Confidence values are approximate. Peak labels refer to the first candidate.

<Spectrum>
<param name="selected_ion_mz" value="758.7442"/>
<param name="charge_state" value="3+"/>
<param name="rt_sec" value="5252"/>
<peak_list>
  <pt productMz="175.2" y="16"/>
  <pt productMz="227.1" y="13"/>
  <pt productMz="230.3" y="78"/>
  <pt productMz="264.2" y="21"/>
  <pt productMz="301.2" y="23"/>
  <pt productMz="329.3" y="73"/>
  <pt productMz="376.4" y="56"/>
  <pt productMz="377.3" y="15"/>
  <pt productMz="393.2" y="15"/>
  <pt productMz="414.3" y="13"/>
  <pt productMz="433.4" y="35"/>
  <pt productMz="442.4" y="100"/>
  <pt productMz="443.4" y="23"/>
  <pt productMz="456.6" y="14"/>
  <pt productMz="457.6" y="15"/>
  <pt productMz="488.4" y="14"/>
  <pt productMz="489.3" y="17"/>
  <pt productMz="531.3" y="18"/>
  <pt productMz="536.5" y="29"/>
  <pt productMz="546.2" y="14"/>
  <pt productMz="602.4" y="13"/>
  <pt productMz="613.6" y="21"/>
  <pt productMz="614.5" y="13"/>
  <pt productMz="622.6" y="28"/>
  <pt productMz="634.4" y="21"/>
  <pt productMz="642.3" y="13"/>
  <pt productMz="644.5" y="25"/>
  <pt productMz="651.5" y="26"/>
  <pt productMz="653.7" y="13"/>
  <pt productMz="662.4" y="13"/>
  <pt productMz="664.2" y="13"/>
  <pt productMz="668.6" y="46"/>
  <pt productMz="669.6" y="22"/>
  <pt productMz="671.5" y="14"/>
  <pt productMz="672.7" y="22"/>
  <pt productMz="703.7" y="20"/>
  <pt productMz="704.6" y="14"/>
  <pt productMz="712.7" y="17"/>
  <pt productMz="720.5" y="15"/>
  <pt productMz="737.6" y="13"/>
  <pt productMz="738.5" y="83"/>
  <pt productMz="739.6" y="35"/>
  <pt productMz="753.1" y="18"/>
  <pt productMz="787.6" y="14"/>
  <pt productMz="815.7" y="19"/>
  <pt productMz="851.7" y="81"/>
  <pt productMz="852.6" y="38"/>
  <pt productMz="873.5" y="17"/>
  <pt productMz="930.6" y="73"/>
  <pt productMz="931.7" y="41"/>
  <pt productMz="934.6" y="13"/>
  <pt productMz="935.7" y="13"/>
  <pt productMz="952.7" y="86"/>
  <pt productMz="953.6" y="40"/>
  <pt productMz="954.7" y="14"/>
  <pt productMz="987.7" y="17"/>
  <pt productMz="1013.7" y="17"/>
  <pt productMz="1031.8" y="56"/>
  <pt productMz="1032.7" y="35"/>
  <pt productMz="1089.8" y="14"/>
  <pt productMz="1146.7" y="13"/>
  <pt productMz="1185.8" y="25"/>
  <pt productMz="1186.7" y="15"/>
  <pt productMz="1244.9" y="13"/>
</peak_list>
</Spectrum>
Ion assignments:
- 442.4: b(2)+
- 952.7: y(6)+
- 738.5: y(4)+
- 851.7: y(5)+
- 329.3: b(1)+
- 930.6: b(6)+
- 1031.8: b(7)+
- 376.4: y(1)+
- 668.6: b(4)+
- 931.7: b(6)+ iso1
- 953.6: y(6)+ iso1
- 852.6: y(5)+ iso1
- 433.4: y(2)+
- 739.6: y(4)+ iso1
- 1032.7: b(7)+ iso1
- 622.6: y(9)++
- 651.5: y(3)+
- 1185.8: b(9)+
- 443.4: b(2)+ iso1
- 669.6: b(4)+ iso1
- 634.4: y(3)-NH3+
- 703.7: b(11)-H2O++
- 815.7: b(5)+
- 753.1: prec-H2O+++
- 712.7: b(11)++
- 1013.7: b(7)-H2O+
- 720.5: y(4)-H2O+
- 1186.7: b(9)+ iso1
- 377.3: y(1)+ iso1
- 1089.8: y(7)+
- 787.6: a(5)+
- 1146.7: y(8)+
- 935.7: y(6)-NH3+
- 934.6: y(6)-H2O+
Ranked matches:
#1 (+229.16)-VLPEFDTPGHTLSW(+31.99)GK(+229.16) | probable
Precursor error: +0.4 ppm
Matched intensity: 69%
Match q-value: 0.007

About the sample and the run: The sample was obtained from Homo sapiens. The enzyme used for digestion was trypsin. Spectra were recorded on Orbitrap Fusion using HCD fragmentation. Fragment m/z values are accurate only to about 0.5.